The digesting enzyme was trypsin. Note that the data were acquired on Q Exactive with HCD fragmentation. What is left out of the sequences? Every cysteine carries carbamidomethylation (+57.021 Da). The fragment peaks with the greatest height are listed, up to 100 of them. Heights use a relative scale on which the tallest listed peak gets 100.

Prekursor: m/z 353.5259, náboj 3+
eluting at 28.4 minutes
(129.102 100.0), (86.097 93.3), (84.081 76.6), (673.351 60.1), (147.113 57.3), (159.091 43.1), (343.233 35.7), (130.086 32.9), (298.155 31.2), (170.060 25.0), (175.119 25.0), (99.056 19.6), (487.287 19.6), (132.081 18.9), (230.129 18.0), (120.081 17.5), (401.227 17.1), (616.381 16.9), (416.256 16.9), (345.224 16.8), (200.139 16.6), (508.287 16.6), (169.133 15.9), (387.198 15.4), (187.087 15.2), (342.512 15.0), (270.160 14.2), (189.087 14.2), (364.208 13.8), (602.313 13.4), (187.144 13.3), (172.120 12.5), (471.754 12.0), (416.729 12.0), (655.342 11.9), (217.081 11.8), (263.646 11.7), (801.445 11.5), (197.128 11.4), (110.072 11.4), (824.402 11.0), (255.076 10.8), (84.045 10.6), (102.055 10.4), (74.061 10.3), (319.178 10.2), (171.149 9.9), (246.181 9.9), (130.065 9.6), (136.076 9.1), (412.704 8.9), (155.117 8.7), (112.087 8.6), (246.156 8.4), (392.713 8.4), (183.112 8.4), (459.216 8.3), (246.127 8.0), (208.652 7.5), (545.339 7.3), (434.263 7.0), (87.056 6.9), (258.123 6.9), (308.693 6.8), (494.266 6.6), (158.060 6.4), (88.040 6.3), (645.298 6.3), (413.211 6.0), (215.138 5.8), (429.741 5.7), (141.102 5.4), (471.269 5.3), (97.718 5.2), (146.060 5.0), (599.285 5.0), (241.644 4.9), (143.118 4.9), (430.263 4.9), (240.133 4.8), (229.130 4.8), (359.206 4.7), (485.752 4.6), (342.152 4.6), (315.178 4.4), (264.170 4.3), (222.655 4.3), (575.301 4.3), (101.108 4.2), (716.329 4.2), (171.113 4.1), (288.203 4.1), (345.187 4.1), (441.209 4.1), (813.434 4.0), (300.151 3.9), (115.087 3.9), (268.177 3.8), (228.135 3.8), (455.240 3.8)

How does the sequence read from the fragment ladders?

Precursor record: m/z 353.5259 | charge 3+ | neutral mass 1057.556 Da.

y series from the C-terminal end, starting value H2O + H+ (19.018):
y1 147.113: +128.095 = K
y2 246.181: +99.068 = V
y3 343.233: +97.052 = P
y4 430.263: +87.030 = S
y5 487.287: +57.024 = G
y6 602.313: +115.026 = D
y7 673.351: +71.038 = A
y8 801.445: +128.094 = K
From the end of the y ladder to the whole peptide (MH+): 257.12 = a gap that could be A + W, or E + K, or E + Q

Starting from a proton (1.007), the b series reads from the N-terminus:
b2 258.123: +257.116 = a gap that could be A + W, or E + Q
b? 716.329: +458.206 = an unread stretch
Interval from the last b ion to the full peptide (MH+ less H2O): 324.22 = an unread stretch

What the steps support is <257.116>KADGSPVK; they leave the rest open.

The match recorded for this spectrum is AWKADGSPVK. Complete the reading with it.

257.116: AW, 257.116 by calculation
The whole peptide comes to 1057.556 Da, against 1057.556 measured.

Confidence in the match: 99%
Peak annotations:
147.113 y1+
74.061 y1++
246.181 y2+
343.233 y3+
172.120 y3++
430.263 y4+
487.287 y5+
602.313 y6+
673.351 y7+
801.445 y8+
401.227 y8++
494.266 y9++
258.123 b2+
229.130 b4++
716.329 b7+
129.102 y1-H2O+
130.086 y1-NH3+
655.342 y7-H2O+
392.713 y8-NH3++
485.752 y9-NH3++
230.129 a2+
84.081 imm. K-NH3
88.040 imm. D
101.108 imm. K
159.091 imm. W